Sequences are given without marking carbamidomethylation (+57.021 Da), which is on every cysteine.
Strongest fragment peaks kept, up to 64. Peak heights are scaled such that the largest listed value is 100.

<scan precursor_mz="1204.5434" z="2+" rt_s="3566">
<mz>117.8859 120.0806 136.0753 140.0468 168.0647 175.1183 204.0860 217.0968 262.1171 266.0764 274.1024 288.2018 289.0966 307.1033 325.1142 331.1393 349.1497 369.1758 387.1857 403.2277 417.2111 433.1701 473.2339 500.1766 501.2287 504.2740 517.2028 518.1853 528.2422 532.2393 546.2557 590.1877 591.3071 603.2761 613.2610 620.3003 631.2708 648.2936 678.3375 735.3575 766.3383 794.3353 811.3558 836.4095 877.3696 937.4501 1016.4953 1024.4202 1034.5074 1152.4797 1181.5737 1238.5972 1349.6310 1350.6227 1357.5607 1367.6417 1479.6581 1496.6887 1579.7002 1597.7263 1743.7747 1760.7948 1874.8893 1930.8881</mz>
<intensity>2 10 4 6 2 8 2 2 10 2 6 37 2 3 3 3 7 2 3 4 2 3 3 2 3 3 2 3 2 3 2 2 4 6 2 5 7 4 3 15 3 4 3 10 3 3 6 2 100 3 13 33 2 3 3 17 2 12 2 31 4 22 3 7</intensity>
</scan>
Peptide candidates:
#1 FNSEGLYTEEGFPTTGSSTDLR (confidence 98%)
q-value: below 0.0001
From protein: NADH-ubiquinone oxidoreductase 75 kDa subunit, mitochondrial (LOC116299210, A0A6P8I6V2)
Residues: 346-367
Neutral mass: 2407.072 Da
Marked peaks:
Imm-F: 120.0806
Imm-Y: 136.0753
y1: 175.1183
b2: 262.1171
int SEG: 274.1024
y2: 288.2018
b3-H2O: 331.1393
b3: 349.1497
int SEGL: 387.1857
y3: 403.2277
y4: 504.2740
b5-H2O: 517.2028
b5-NH3: 518.1853
y5: 591.3071
a6: 620.3003
b6-NH3: 631.2708
b6: 648.2936
y6: 678.3375
y7: 735.3575
b7-NH3: 794.3353
b7: 811.3558
y8: 836.4095
y9: 937.4501
y10-H2O: 1016.4953
b9-NH3: 1024.4202
y10: 1034.5074
b10-H2O: 1152.4797
y11: 1181.5737
y12: 1238.5972
y13-H2O: 1349.6310
y13-NH3: 1350.6227
b12-NH3: 1357.5607
y13: 1367.6417
y14-NH3: 1479.6581
y14: 1496.6887
y15-H2O: 1579.7002
y15: 1597.7263
y16-NH3: 1743.7747
y16: 1760.7948
y18: 1930.8881

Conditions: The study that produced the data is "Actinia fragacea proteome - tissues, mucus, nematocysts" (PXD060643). The sample was sourced from Actinia fragacea. Proteolysis was carried out with trypsin. Data acquired on Q Exactive HF.